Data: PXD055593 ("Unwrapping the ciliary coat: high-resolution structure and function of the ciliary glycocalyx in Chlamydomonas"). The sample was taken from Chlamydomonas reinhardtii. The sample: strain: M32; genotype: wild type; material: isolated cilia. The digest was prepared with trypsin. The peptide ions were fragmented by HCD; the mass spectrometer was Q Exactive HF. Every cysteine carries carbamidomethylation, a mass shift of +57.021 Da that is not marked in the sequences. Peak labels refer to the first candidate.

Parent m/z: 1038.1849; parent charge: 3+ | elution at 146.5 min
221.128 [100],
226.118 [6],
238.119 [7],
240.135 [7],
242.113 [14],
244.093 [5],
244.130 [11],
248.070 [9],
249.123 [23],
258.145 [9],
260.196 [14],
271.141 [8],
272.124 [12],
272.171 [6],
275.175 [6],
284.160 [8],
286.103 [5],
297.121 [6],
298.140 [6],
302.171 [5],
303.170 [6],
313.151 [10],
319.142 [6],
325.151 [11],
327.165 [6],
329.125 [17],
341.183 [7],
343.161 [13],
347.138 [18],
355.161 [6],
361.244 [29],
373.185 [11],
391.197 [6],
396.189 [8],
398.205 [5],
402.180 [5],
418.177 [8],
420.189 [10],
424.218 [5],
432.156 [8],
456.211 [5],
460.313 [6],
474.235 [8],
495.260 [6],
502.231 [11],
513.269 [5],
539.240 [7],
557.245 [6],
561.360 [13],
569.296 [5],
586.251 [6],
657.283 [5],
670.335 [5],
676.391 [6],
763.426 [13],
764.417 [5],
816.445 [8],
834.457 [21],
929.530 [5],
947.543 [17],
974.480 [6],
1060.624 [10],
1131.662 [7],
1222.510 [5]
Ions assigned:
y2 260.196
y3 361.244
y4 460.313
y5 561.360
y6 676.391
y7 763.426
y8 834.457
y9 947.543
y10 1060.624
y11 1131.662
b2 249.123
b4 420.189
y8-H2O 816.445
y9-H2O 929.530
b4-H2O 402.180
b5-NH3 502.231
a2 221.128
internal-SVA-H2O 240.135
internal-CS 248.070
internal-SVA 258.145
internal-NGV 271.141
internal-TTV-H2O 284.160
internal-TTV 302.171
internal-FNG 319.142
internal-VCS-H2O 329.125
internal-VCS 347.138
internal-CSVA 418.177
Sequence: TFNGVCSVASATTVTGTTN[Ammonia-loss]EALLASDTVTLK
Conf.: 0.15
Other contenders: TFN[Ammonia-loss]GVCSVASATTVTGTTNEALLASDTVTLK [0.15]
The peaks do not settle the modification site.